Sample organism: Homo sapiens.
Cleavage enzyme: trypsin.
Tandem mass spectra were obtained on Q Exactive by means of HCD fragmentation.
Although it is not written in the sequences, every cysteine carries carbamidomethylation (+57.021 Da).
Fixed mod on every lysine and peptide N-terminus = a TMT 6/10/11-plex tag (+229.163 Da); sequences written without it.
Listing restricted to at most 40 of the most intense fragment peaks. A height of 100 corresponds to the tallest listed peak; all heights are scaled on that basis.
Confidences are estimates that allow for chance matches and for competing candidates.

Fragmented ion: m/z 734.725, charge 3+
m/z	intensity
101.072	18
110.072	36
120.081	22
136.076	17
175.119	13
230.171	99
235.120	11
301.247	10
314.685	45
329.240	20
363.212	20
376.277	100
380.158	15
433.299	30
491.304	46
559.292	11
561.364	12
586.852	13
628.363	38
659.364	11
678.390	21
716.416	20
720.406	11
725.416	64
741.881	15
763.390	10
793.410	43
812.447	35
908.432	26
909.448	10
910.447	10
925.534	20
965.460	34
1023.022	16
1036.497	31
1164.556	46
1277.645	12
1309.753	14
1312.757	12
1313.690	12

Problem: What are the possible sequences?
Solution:
  VYWDN(+0.98)GAQIISPHDK, 99%

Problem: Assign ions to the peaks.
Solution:
| m/z | ion |
|---|---|
| 101.072 | imm Q |
| 110.072 | imm H |
| 136.076 | imm Y |
| 230.171 | cleaved tag |
| 235.120 | internal PH |
| 301.247 | a(1) |
| 314.685 | y(3)^2 |
| 329.240 | b(1) |
| 363.212 | y(4)^2 |
| 376.277 | y(1) |
| 491.304 | y(2) |
| 628.363 | y(3) |
| 725.416 | y(4) |
| 793.410 | b(4) |
| 812.447 | y(5) |
| 908.432 | b(5) |
| 925.534 | y(6) |
| 965.460 | b(6) |
| 1036.497 | b(7) |
| 1164.556 | b(8) |
| 1277.645 | b(9) |